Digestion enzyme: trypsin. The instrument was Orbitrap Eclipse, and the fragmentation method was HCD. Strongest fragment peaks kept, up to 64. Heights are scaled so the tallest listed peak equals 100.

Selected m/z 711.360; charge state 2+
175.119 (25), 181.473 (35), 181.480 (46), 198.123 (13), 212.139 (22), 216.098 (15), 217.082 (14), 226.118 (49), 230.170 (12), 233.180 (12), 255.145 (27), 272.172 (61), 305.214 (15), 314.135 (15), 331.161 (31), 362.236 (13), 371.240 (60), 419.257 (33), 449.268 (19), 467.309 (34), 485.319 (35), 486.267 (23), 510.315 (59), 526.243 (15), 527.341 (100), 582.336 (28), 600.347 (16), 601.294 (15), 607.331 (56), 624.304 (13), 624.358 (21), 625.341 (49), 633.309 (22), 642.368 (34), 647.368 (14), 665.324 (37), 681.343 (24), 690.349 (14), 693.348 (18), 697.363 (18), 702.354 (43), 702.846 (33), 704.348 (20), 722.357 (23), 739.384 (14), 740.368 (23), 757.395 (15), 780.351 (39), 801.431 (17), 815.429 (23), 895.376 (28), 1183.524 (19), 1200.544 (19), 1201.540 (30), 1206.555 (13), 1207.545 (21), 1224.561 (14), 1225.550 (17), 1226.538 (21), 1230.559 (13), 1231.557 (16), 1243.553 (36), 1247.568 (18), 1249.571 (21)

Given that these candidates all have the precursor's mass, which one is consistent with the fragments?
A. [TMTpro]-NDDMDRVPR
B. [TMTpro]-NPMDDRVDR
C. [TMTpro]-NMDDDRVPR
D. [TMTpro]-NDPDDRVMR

C = [TMTpro]-NMDDDRVPR. Compare the matched b and y ions: 10 for A, 3 for B, 12 for C and 3 for D.

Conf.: very high, 99%
Peak labels: y1 +R 175.119, y2 +P 272.172, y3 +V 371.240, y4 +R 527.341, y5 +D 642.368, y6 +D 757.395, b1 +[TMTpro]-N 419.257, b3 +MD 665.324, b4 +D 780.351, b5 +D 895.376, b6 2+ +R 526.243, b8 2+ +VP 624.304, y2-NH3 255.145, y4-NH3 510.315, y5-H2O 624.358, y5-NH3 625.341, y6-H2O 739.384, y6-NH3 740.368, precursor-H2O 2+ 702.354, precursor-NH3 2+ 702.846, intact tag 305.214